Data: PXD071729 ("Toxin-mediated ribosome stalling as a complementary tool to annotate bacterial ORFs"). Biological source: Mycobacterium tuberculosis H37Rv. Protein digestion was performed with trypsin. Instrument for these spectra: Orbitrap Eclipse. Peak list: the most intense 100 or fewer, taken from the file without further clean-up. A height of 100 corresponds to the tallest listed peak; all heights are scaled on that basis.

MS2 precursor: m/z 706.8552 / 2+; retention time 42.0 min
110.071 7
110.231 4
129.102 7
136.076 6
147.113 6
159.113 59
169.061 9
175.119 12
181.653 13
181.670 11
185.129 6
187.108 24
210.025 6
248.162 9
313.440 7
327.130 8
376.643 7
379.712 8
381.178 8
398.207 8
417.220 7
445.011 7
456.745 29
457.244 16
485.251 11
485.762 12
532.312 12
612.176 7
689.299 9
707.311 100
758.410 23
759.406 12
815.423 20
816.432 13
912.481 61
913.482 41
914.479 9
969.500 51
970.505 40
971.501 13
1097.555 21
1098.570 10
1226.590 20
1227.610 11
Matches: {"SVEGAGPGPEGNITK": "near certain, 99%"}
Molecular formula: C59H97N17O23
Calculated mass: 1411.6943 Da
Intensity explained: 64%
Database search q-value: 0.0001
Protein's organism: Mycobacterium tuberculosis
Measured neutral mass: 1411.696 Da
Fragment ions: 147.113 y1; 248.162 y2; 532.312 y5; 758.410 y7; 379.712 y7(2+); 815.423 y8; 912.481 y9; 456.745 y9(2+); 969.500 y10; 485.251 y10(2+); 1097.555 y12; 1226.590 y13; 187.108 b2; 129.102 y1-18; 159.113 a2; 381.178 PGPE internal; 457.244 y9(2+) isotope; 816.432 y8 isotope; 913.482 y9 isotope; 914.479 y9 2nd isotope; 970.505 y10 isotope; 971.501 y10 2nd isotope